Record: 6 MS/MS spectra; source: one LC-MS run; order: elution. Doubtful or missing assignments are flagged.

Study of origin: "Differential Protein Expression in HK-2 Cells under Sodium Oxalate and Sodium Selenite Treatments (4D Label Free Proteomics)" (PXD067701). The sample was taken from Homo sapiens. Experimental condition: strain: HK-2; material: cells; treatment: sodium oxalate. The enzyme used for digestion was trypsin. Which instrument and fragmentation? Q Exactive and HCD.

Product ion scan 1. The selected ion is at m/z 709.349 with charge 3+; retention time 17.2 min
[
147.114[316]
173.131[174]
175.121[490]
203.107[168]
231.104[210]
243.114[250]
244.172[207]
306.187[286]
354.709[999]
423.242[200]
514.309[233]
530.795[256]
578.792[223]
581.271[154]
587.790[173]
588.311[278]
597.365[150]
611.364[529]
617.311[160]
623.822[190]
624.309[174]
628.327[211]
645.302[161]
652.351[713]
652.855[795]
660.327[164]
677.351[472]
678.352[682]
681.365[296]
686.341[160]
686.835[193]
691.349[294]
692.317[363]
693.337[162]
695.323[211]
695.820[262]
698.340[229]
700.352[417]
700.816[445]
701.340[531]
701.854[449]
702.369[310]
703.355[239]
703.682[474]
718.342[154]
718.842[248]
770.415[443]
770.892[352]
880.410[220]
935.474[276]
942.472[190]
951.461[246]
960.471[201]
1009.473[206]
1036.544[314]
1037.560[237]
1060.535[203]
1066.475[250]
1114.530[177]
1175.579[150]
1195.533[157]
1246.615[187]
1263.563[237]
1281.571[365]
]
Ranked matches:
* NQDTQHGVAN(deam)GASHPPPLER | 0.90
Calculated monoisotopic mass: 2124.9937 Da
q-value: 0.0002
Fragment assignments:
y(1): 175.121
b(2): 243.114
y(5)^2: 306.187
y(6)^2: 354.709
y(7)^2: 423.242
y(4): 514.309
y(10)^2: 530.795
y(11)^2: 588.311
y(5): 611.364
y(12)^2: 623.822
y(14)-NH3^2: 693.337
b(14)-H2O^2: 700.816
y(14)^2: 701.854
p-H2O^3: 703.355
p-NH3^3: 703.682
b(8): 880.410
y(18)^2: 942.472
y(10): 1060.535
b(10): 1066.475
y(11): 1175.579
y(12): 1246.615
b(13)-H2O: 1263.563
b(13): 1281.571

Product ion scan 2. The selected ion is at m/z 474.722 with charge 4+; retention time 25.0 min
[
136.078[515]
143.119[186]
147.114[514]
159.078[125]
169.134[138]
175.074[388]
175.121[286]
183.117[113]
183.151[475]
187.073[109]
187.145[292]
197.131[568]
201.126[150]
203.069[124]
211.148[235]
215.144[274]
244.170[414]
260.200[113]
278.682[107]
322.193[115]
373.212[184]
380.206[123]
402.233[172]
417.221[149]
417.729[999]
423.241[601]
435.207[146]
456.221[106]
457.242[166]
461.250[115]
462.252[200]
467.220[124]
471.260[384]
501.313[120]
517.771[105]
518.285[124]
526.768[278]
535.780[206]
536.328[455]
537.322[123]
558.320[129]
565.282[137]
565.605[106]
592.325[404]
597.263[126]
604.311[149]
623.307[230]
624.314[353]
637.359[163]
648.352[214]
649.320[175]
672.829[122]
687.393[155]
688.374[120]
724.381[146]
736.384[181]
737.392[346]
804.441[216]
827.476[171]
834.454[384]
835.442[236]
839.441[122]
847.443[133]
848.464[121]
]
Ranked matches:
* DSGEYHC(cam)VYHFVSAPK | 0.80
Fragment assignments:
Imm-Y: 136.078
y(1): 147.114
a(2): 175.074
b(2): 203.069
y(2): 244.170
y(4): 402.233
y(5): 501.313
y(14)^3: 565.282
y(10)^2: 604.311
y(11)^2: 672.829

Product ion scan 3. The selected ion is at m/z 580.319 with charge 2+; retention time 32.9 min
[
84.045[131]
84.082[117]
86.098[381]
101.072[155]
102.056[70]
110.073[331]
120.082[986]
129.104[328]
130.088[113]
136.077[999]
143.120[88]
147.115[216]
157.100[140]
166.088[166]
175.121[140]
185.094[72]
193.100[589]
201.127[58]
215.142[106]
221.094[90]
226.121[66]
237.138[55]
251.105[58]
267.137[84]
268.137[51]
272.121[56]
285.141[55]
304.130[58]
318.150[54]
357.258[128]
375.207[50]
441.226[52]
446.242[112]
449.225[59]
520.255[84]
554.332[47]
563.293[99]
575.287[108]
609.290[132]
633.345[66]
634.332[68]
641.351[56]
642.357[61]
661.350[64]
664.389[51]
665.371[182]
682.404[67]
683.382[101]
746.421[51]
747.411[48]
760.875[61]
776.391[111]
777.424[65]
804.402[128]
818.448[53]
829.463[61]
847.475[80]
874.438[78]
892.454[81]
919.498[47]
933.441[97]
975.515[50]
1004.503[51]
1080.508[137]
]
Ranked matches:
* SPQTLLAGMNK | 0.95
Calculated monoisotopic mass: 1158.6067 Da
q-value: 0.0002
Fragment assignments:
Imm-Q-NH3: 84.045
Imm-K-NH3: 84.082
Imm-L/I: 86.098
Imm-Q: 101.072
y(1)-H2O: 129.104
y(1)-NH3: 130.088
y(1): 147.115
a(2): 157.100
b(2): 185.094
y(4): 449.225
y(5): 520.255
y(6): 633.345
y(7): 746.421
y(8)-H2O: 829.463
y(8): 847.475
y(9): 975.515

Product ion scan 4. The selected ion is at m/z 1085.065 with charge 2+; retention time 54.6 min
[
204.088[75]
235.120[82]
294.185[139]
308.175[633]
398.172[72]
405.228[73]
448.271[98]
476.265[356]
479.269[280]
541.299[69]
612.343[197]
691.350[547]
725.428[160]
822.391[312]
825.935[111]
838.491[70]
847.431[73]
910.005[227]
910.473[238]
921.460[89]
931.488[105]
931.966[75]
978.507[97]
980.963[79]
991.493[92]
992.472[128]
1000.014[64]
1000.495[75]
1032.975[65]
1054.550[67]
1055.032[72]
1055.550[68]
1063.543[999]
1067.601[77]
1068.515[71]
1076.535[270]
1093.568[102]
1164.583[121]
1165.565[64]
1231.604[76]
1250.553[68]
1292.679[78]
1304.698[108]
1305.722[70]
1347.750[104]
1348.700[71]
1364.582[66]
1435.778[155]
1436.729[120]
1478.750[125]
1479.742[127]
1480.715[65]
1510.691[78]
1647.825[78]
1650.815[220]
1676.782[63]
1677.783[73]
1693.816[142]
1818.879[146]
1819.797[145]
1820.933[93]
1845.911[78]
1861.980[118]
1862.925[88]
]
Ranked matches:
* IGHPAPNFK(carb)ATAVMPDGQFK | 0.70
Fragment assignments:
y(2): 294.185
b(3): 308.175
internal-PDGQ: 398.172
b(4): 405.228
a(5): 448.271
b(5): 476.265
y(4): 479.269
y(6): 691.350
y(7): 822.391
y(15)^2: 847.431
y(8): 921.460
y(17)^2: 931.488
y(18)-NH3^2: 991.493
y(18)^2: 1000.014
p-NH3^2: 1076.535
y(11): 1164.583
b(13): 1347.750
b(14): 1478.750
b(14) iso1: 1479.742

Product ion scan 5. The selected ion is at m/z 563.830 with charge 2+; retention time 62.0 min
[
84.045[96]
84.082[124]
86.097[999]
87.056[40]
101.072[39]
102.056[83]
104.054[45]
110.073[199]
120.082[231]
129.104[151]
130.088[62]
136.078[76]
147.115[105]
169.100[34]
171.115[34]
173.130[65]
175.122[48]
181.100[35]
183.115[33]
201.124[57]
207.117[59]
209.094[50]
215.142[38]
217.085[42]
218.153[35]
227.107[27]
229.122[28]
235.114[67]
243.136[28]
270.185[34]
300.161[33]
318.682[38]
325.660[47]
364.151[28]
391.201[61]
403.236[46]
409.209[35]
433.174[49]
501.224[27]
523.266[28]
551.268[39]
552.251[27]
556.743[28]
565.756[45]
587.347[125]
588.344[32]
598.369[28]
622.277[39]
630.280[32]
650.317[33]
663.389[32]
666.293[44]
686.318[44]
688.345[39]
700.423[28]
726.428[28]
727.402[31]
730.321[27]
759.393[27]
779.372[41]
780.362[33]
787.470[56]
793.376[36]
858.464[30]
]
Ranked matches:
* EPLSLPELTK | 0.80
Fragment assignments:
Imm-E-H2O: 84.045
Imm-K-NH3: 84.082
Imm-L/I: 86.097
a(1): 102.056
y(1)-H2O: 129.104
y(1)-NH3: 130.088
y(1): 147.115
b(2)-H2O: 209.094
b(2): 227.107
b(4)-H2O: 409.209
y(5): 587.347
y(6): 700.423
y(7): 787.470

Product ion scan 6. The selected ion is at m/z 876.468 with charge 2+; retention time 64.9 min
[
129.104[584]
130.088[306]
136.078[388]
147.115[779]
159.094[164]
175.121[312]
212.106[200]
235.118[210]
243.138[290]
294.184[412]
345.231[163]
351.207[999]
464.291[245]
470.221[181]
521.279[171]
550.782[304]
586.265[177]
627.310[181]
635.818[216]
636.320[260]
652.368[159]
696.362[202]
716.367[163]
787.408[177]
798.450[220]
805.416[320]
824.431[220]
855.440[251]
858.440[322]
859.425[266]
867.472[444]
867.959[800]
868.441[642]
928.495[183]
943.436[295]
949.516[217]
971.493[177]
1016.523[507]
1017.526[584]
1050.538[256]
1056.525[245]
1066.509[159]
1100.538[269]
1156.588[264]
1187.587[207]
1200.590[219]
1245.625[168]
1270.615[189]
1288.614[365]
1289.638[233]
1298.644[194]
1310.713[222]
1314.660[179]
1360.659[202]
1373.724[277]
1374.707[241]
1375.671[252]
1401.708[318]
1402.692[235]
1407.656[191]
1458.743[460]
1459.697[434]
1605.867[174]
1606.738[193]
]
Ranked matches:
* RPAELEQFESTIGFK | 0.99
Calculated monoisotopic mass: 1750.8890 Da
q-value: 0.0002
Fragment assignments:
y(1)-H2O: 129.104
y(1)-NH3: 130.088
y(1): 147.115
y(2): 294.184
y(3): 351.207
y(4): 464.291
b(9)^2: 550.782
b(11)-H2O^2: 635.818
b(11)-H2O^2 iso1: 636.320
y(6): 652.368
b(6): 696.362
b(7): 824.431
p-NH3^2: 867.959
y(8): 928.495
b(8): 971.493
y(9): 1056.525
b(9): 1100.538
b(10): 1187.587
b(11)-H2O: 1270.615
b(11): 1288.614
y(11): 1298.644
b(12): 1401.708
b(13): 1458.743